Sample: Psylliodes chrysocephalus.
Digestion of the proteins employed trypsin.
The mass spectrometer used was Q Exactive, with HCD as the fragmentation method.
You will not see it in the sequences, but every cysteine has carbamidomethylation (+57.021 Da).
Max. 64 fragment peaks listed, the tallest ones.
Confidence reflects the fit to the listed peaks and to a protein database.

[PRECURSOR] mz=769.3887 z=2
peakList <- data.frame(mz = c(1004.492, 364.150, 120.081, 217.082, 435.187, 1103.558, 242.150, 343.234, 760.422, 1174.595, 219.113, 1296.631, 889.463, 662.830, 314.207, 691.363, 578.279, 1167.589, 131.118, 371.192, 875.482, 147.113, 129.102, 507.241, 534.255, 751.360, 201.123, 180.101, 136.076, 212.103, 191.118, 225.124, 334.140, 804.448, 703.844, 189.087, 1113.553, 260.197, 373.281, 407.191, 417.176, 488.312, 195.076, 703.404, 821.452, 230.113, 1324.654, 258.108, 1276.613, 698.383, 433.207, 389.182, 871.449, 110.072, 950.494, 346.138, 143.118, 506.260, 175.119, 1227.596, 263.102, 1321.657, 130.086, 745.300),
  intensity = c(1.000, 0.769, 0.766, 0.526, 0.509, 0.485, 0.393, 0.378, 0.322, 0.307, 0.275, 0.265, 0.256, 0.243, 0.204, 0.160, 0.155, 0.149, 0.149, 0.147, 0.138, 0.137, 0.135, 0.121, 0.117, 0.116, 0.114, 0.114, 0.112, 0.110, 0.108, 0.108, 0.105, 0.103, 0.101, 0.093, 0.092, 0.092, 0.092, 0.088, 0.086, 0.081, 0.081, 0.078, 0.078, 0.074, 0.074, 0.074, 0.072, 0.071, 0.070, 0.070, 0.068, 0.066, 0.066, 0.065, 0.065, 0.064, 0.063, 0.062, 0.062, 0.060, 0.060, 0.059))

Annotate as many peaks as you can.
[(242.150, "b2"), (1296.631, "y12"), (691.363, "y7"), (578.279, "y6"), (1167.589, "y11"), (371.192, "b3"), (875.482, "y9"), (147.113, "y1"), (129.102, "y1-H2O"), (507.241, "y5"), (534.255, "b4"), (136.076, "Imm-Y"), (225.124, "b2-NH3"), (804.448, "y8"), (703.844, "y13-H2O++"), (506.260, "a4"), (130.086, "y1-NH3")]

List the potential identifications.
IQEYEALLASASDK - secure
Probably co-isolated: TDFAVDEGSQDLLK/2 at m/z 769.37, with b2 217.082, y2 260.197, b3 364.150, y3 373.281, b4 435.187, y7 760.422, y8 889.463, y9 1004.492, y10 1103.558, y11 1174.595, y12 1321.657